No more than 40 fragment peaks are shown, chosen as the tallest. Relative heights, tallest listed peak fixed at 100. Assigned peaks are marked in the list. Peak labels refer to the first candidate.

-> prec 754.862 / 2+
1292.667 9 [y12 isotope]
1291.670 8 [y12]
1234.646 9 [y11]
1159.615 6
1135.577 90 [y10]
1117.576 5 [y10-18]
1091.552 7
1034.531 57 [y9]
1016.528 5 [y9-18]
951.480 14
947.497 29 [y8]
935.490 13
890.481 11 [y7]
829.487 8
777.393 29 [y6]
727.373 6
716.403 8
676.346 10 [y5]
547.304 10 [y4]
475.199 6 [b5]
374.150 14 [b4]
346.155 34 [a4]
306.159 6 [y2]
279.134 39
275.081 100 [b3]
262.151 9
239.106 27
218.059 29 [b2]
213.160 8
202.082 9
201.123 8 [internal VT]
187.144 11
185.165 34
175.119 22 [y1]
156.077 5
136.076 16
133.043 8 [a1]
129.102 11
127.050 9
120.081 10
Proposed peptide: C(+57.02)GGVTSGLTEQLMR
Conf.: 99%
Modifications: carbamidomethylation on C1 | Chemical formula: C60H105N19O22S2 | Calculated mass: 1507.7123 Da | Intensity explained: 67% | Bond coverage: 11 of 13 | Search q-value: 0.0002 | From protein: Cytotoxic granule associated RNA binding protein TIA1 (TIA1, P31483) | Residues: 218-231 | Order not fixed by the main ion series: C1-G2, Q11-L12

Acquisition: The sample was taken from Homo sapiens. Conditions of this sample: strain: SMS-CTR; material: rhabdomyosarcoma cell line; genotype: HRAS Q61K mutant; extract: multiplexed kinase inhibitor bead enrichment. Cleavage enzyme: trypsin. The instrument was Q Exactive HF, and the fragmentation method was HCD.